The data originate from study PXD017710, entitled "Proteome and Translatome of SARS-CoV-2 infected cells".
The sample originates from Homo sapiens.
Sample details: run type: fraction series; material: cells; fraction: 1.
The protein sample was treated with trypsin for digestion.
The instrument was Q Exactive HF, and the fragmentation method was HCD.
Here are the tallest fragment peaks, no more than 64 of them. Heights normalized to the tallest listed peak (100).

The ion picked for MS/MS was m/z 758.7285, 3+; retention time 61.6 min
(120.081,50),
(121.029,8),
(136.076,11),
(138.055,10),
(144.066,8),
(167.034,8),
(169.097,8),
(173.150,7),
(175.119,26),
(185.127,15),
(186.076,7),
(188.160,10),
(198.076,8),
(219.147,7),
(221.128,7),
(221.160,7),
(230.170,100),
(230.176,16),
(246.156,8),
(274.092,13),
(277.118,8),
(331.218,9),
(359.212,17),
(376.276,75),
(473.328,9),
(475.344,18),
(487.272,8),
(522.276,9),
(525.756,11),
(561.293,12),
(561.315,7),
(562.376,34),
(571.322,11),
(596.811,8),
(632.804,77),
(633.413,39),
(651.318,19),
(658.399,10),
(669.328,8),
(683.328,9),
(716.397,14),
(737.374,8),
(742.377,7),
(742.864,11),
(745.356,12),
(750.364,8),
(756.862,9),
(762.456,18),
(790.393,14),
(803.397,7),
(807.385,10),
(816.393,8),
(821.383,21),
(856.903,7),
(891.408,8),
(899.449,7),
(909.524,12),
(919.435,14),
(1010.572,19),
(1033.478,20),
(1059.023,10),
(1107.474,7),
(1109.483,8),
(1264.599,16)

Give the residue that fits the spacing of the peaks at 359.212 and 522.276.
The gap comes to 163.064. The residue that fits is tyrosine (Y), residue mass 163.063.

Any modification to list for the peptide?
Yes, namely a TMT 6/10/11-plex tag on the N-terminus and a TMT 6/10/11-plex tag on K15.

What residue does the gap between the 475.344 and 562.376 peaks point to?
A gap of 87.032 fits serine (S), residue mass 87.032.

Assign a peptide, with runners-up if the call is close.
(tmt)-EYERENVDTFEASVK(tmt)
Certainty: 0.99

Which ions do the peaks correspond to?
120.081: Imm-F
136.076: Imm-Y
230.170: whole tag
277.118: internal FE
331.218: a1
359.212: b1
376.276: y1
475.344: y2
522.276: b2
525.756: b6++
562.376: y3
632.804: b8++
633.413: y4
651.318: b3
683.328: b9++
756.862: b10++
762.456: y5
790.393: b4-NH3
821.383: b11++
856.903: b12++
891.408: b13-H2O++
909.524: y6
919.435: b5-NH3
1010.572: y7
1033.478: b6-NH3
1264.599: b8

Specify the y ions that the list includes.
y1, y2, y3, y4, y5, y6 and y7.

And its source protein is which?
Serine/threonine-protein kinase PRP4 homolog (PRP4K, Q13523), residues 594 to 608.